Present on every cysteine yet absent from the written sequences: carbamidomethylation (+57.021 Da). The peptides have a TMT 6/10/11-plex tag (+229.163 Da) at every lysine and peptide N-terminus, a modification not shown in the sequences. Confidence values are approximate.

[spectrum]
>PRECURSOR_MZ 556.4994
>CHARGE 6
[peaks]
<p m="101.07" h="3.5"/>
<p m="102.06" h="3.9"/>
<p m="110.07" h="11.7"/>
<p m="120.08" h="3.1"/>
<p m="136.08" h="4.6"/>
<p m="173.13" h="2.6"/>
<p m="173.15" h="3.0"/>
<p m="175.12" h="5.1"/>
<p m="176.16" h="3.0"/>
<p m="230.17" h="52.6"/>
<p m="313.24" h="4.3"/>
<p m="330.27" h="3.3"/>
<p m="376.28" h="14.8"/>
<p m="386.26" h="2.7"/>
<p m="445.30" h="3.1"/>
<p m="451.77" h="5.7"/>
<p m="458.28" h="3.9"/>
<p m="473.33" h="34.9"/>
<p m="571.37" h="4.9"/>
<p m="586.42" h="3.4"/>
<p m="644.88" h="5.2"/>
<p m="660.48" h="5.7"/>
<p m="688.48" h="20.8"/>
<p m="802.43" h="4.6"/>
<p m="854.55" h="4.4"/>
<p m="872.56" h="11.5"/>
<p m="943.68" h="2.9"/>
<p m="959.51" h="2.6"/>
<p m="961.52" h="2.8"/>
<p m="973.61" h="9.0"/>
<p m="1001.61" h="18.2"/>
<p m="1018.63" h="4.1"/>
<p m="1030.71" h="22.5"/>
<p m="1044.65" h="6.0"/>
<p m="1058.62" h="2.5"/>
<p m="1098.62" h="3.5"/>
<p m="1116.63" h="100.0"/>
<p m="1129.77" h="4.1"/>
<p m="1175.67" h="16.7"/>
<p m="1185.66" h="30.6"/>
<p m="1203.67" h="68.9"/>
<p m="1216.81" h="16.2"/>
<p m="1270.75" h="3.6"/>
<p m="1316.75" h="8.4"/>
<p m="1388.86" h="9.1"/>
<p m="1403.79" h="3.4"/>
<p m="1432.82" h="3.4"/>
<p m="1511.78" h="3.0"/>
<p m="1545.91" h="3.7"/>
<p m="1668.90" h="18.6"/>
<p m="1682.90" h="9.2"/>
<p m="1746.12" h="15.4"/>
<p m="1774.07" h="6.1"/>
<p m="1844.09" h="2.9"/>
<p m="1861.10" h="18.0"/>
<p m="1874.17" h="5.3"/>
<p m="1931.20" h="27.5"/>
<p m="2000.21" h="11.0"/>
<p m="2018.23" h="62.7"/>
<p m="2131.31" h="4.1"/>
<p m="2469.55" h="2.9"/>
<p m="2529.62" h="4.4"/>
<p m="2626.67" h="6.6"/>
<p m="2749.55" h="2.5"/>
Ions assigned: {"376.28": "y1 +K", "473.33": "y2 +P", "586.42": "y3 +L", "943.68": "y4 +K", "1030.71": "y5 +S", "1129.77": "y6 +V", "1216.81": "y7 +S", "1388.86": "y9 +GD", "1746.12": "y10 +K", "1874.17": "y11 +Q", "1931.20": "y12 +G", "2018.23": "y13 +S", "2131.31": "y14 +L", "688.48": "b2 +TK", "872.56": "b4 +PS", "1001.61": "b5 +E", "1116.63": "b6 +D", "1203.67": "b7 +S", "1316.75": "b8 +L", "1403.79": "b9 +S", "2000.21": "y13-H2O", "854.55": "b4-H2O", "1098.62": "b6-H2O", "1185.66": "b7-H2O", "660.48": "a2", "973.61": "a5", "1175.67": "a7", "445.30": "SK internal", "101.07": "immonium Q", "102.06": "immonium E", "230.17": "intact tag"}
Top hit: TKPSEDSLSGQKGDSVSKLPK (confidence 0.99)
Molecular formula: C132[13C]20H258N31[15N]5O45
Explained intensity: 78%
Backbone bonds with an ion: 17 of 20
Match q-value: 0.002
Protein: RNA-binding protein FXR2 (FXR2, P51116)
Position in protein: 631-651
Order not fixed by the main ion series: T1-K2, P3-S4, G13-D14

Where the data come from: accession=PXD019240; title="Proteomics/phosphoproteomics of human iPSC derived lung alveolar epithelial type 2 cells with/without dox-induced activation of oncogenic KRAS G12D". The analysed material came from Homo sapiens. Sample conditions: strain: iPSC line with NKX2-1 GFP and SFTPC tdTomato reporters; material: iPSC-derived alveolar epithelial type 2 cells; genotype: doxycycline-inducible KRAS G12D in AAVS1; extract: whole proteome; tmt mix: doxycycline vs vehicle. The peptides result from digestion with trypsin. Mass spectrometer: Q Exactive HF-X. Fragments with a clear isotope pattern were recalculated as singly charged ions.